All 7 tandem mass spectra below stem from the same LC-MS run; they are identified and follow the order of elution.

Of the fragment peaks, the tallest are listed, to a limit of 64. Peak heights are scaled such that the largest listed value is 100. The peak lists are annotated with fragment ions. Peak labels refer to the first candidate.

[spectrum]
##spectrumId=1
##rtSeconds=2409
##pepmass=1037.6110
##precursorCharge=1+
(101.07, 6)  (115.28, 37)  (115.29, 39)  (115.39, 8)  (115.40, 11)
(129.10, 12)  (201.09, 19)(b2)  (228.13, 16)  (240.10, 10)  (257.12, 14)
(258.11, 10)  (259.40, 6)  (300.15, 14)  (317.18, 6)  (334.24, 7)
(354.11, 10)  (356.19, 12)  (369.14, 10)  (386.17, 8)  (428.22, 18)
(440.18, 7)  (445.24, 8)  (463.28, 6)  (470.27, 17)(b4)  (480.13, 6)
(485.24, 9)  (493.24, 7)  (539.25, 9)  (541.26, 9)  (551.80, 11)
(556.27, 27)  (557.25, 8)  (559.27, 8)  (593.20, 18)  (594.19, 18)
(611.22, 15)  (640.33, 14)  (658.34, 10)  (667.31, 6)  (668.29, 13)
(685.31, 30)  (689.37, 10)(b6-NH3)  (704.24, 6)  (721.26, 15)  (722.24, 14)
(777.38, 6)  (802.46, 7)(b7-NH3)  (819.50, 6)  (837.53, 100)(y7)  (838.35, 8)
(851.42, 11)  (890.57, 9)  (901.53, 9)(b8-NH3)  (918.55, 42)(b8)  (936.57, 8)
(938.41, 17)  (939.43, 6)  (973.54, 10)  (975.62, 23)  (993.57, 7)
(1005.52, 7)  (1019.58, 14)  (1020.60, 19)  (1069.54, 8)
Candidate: AEIRHVLVT (prob. 99%)
Molecular formula: C46H80N14O13; Share of listed intensity explained: 23%

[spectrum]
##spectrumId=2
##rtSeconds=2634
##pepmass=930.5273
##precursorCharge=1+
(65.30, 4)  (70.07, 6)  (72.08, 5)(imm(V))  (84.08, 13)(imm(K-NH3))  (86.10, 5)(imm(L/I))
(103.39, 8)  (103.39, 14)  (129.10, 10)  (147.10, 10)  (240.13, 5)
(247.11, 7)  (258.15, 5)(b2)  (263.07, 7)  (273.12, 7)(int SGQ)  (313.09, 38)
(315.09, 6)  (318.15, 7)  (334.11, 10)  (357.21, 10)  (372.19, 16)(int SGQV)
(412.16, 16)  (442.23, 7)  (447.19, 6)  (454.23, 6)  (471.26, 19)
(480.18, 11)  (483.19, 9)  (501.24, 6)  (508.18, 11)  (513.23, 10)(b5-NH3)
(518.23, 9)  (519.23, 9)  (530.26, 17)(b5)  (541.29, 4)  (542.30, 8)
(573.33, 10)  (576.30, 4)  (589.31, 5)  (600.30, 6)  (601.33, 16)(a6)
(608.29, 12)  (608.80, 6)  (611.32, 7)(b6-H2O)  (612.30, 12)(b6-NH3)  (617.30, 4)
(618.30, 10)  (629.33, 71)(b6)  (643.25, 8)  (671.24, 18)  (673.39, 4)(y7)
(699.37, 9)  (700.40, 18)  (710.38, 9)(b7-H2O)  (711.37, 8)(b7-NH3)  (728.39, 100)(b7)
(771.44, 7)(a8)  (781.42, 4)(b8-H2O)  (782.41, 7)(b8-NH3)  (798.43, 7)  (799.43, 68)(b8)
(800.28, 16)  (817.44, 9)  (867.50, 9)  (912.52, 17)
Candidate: KESGQVVAI (prob. 99%)
Molecular formula: C40H71N11O14; Share of listed intensity explained: 48%

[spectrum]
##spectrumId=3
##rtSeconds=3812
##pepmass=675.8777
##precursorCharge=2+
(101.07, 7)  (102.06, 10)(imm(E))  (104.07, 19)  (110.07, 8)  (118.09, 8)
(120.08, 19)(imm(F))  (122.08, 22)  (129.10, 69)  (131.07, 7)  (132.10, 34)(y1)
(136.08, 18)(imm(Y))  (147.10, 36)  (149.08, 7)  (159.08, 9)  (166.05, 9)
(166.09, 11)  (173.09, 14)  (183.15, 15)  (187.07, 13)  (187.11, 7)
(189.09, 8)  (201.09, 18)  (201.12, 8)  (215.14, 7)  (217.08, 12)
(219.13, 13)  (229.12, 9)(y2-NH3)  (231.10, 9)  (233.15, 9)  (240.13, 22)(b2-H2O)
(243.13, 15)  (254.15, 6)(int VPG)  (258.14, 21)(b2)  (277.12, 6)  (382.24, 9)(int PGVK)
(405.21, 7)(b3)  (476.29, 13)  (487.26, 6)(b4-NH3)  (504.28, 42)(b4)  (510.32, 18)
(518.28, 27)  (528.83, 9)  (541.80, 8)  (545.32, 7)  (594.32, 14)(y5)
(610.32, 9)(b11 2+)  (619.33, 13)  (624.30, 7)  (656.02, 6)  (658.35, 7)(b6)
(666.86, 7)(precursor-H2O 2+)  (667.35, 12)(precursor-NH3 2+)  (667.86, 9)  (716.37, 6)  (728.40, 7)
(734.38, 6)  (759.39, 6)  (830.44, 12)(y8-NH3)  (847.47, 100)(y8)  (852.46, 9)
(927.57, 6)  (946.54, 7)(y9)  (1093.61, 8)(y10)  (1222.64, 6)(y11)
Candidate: KEFVPGVKYGNI (prob. 99%)
Molecular formula: C64H99N15O17; Share of listed intensity explained: 43%

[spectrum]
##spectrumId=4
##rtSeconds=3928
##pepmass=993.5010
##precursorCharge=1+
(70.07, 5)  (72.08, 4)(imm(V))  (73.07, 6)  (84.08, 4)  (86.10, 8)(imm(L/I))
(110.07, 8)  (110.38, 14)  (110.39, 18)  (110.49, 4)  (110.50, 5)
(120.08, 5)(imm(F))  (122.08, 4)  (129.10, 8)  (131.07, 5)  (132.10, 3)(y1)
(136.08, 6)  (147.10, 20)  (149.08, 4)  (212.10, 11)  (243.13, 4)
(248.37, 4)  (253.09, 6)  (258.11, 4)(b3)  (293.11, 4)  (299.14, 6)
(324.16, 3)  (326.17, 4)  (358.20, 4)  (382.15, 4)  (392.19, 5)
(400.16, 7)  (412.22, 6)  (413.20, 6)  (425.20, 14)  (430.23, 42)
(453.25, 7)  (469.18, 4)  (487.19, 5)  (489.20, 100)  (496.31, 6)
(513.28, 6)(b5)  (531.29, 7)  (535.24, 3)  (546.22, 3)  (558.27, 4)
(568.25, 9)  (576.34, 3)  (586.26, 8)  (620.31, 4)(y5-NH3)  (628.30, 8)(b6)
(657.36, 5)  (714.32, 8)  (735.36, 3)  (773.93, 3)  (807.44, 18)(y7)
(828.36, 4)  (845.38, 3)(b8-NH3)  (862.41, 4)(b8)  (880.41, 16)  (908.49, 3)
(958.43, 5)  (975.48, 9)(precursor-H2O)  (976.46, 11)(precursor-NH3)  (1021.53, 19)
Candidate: GEAVRDFSL (prob. 99%)
Molecular formula: C43H68N12O15; Share of listed intensity explained: 16%

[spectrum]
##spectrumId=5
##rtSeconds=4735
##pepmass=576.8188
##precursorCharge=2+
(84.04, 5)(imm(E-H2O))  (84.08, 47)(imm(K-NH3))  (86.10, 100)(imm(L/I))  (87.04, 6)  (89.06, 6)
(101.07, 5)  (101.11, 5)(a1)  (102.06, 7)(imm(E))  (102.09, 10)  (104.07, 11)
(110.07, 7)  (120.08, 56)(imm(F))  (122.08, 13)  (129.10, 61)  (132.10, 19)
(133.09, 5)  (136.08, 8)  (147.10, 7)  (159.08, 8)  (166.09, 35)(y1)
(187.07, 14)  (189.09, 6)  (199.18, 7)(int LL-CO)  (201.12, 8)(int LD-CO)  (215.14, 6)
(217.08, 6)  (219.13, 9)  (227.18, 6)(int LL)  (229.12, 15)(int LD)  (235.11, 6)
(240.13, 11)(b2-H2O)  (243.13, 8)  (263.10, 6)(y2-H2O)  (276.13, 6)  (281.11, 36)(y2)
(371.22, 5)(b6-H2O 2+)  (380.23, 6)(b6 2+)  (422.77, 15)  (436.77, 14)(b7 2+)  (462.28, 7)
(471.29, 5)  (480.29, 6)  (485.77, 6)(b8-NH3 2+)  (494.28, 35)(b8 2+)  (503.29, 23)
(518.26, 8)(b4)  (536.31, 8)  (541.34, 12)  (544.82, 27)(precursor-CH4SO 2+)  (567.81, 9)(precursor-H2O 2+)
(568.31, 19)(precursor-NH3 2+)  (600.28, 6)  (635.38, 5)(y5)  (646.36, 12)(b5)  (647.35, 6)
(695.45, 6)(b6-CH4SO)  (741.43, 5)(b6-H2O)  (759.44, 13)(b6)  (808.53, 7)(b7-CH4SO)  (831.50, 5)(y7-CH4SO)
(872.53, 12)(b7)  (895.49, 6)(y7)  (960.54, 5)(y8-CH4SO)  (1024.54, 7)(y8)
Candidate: KEM(ox)LKLLDF (prob. 99%)
Molecular formula: C53H89N11O15S; Share of listed intensity explained: 64%

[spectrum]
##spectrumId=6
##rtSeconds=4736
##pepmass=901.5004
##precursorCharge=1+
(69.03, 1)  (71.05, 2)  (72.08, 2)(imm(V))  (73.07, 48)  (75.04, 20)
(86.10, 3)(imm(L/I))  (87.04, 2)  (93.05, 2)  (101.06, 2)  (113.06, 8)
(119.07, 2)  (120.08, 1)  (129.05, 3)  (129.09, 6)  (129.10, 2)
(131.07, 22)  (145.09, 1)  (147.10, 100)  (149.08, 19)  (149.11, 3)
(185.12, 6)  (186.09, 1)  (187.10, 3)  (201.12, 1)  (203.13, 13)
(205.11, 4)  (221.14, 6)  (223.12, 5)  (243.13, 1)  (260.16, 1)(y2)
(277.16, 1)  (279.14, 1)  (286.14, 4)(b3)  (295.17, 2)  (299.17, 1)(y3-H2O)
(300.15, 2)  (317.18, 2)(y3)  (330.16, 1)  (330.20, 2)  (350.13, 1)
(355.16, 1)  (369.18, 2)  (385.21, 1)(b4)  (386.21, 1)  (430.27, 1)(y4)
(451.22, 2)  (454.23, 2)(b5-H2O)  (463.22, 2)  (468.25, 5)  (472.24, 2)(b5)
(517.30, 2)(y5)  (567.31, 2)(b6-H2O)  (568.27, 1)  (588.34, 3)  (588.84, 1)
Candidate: GEVVSIGQL (prob. 90%)
Molecular formula: C39H68N10O14; Share of listed intensity explained: 7%

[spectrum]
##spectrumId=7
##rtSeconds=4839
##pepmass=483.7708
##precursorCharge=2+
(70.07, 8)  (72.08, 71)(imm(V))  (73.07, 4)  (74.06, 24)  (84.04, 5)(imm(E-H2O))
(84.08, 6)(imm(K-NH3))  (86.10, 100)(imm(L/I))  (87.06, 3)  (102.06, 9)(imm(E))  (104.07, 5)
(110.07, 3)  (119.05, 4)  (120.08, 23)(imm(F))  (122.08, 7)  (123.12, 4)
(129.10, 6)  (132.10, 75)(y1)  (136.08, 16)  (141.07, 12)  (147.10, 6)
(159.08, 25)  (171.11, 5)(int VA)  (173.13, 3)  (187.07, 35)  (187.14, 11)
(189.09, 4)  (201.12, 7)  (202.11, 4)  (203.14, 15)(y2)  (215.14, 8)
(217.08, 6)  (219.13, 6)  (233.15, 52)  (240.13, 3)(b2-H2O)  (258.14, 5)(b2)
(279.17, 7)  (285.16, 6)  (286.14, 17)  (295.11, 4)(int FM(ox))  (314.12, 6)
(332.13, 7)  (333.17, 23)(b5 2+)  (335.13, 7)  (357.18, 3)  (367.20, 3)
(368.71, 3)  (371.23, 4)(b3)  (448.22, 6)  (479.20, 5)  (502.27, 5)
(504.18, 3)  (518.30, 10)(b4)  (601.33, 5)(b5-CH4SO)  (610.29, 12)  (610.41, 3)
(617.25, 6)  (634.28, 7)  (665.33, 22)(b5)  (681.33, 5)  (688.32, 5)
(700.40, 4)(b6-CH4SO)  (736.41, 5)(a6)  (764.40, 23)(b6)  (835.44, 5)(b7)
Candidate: KEIFM(ox)VAL (prob. 99%)
Molecular formula: C45H75N9O12S; Share of listed intensity explained: 53%

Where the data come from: The biological source of the sample is Homo sapiens. Sample conditions: strain: HMy2.C1R transfected with HLA-B*40:02; material: B lymphoblastoid cells; extract: HLA class I-bound peptides (W6/32 immunoaffinity, acid elution). Take into account that no protease digestion was applied to these peptides. MS2 spectra: HCD, acquired on Q Exactive.